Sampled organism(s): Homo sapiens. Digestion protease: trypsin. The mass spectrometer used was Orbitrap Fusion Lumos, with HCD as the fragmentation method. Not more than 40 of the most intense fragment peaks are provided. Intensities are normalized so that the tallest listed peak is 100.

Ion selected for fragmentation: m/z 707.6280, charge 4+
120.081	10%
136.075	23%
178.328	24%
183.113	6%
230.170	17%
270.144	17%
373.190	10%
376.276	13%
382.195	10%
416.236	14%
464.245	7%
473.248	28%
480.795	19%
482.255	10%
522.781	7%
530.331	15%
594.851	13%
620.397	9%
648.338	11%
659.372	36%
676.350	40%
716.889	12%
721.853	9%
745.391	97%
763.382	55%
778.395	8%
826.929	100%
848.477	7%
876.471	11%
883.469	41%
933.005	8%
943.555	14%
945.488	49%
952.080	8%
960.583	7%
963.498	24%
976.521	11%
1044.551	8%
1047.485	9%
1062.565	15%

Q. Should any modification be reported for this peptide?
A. Yes, record a TMT 6/10/11-plex tag on the N-terminus and a TMT 6/10/11-plex tag on K21.

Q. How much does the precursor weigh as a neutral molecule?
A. It comes to 2826.483 Da, via (m/z − 1.00728) × 4.

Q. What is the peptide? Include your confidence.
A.
  [TMT6plex]-EGPYSISVLYGDEEVPRSPFK[TMT6plex] (prob. 0.99)

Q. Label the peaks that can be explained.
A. 376.276 [y1] | 620.397 [y3] | 960.583 [y6] | 480.795 [y6++] | 530.331 [y7++] | 594.851 [y8++] | 659.372 [y9++] | 716.889 [y10++] | 745.391 [y11++] | 826.929 [y12++] | 883.469 [y13++] | 933.005 [y14++] | 976.521 [y15++] | 416.236 [b2] | 676.350 [b4] | 763.382 [b5] | 876.471 [b6] | 963.498 [b7] | 1062.565 [b8] | 943.555 [y6-NH3] | 945.488 [b7-H2O] | 1044.551 [b8-H2O] | 848.477 [a6] | 120.081 [imm(F)] | 136.075 [imm(Y)] | 230.170 [tag ion]